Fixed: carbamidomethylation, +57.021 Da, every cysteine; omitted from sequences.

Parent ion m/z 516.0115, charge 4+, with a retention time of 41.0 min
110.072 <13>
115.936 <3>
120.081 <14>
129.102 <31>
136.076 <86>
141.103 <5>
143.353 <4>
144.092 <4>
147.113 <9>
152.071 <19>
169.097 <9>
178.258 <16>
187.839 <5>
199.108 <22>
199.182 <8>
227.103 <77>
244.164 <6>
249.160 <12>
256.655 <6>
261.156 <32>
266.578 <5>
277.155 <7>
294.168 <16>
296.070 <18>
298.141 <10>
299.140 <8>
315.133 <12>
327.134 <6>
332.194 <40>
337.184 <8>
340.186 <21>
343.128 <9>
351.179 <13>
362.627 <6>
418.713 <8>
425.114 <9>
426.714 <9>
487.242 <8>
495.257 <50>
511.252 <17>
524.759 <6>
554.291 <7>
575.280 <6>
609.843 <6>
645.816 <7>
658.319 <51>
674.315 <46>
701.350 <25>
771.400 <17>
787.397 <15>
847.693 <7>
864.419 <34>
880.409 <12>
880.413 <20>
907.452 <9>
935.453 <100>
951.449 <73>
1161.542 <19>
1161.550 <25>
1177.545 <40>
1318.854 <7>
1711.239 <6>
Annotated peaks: imm(H) at 110.072, imm(F) at 120.081, y1-H2O at 129.102, imm(Y) at 136.076, y1 at 147.113, int. LY-CO at 249.160, y2 at 261.156, int. LY at 277.155, b2 at 294.168, int. YY-CO at 299.140, int. YY at 327.134, y3 at 332.194, b5++ at 351.179, y4 at 495.257, int. LYYA at 511.252, b8++ at 524.759, b4 at 554.291, b10++ at 645.816, y5 at 658.319, b5 at 701.350, y6 at 771.400, b6 at 864.419, a7 at 907.452, b7 at 935.453, b9 at 1177.545
Likeliest peptide: RHPYFYAP[Oxidation]ELLYYANK
Estimated confidence: likely, 70%

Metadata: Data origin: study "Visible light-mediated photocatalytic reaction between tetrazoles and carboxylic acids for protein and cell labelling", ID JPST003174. Digest: trypsin. Fragmentation mode: HCD.